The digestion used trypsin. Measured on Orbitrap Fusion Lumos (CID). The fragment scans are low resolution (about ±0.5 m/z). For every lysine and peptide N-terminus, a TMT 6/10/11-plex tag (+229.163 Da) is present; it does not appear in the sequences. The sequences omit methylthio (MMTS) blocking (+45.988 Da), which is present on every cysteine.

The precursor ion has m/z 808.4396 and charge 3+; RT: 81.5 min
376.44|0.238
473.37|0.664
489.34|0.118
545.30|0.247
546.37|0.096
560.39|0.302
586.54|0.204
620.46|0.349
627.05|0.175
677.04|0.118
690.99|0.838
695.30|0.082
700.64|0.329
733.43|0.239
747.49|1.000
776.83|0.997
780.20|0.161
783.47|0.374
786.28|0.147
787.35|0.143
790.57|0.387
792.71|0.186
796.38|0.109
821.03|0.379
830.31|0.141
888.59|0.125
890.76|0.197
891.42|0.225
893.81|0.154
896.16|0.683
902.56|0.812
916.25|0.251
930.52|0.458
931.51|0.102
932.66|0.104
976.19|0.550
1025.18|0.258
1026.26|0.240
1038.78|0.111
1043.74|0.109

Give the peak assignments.
y1 at 376.44, y2 at 473.37, b8-H2O 2+ at 560.39, y7 2+ or b3 at 586.54, y3 at 620.46, b9 2+ at 627.05, b10 2+ at 690.99, b11 2+ at 747.49, y4 at 783.47, b12 2+ at 821.03, b13 2+ at 902.56, y5 at 930.52, y5 M+1 at 931.51, b14 2+ at 976.19, y6 at 1043.74

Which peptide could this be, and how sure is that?
VQEAHLTEDQIFYFPK
Estimated confidence: 0.99
Not ruled out: none

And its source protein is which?
Complement component C8 gamma chain (C8G, P07360), residues 169 to 184.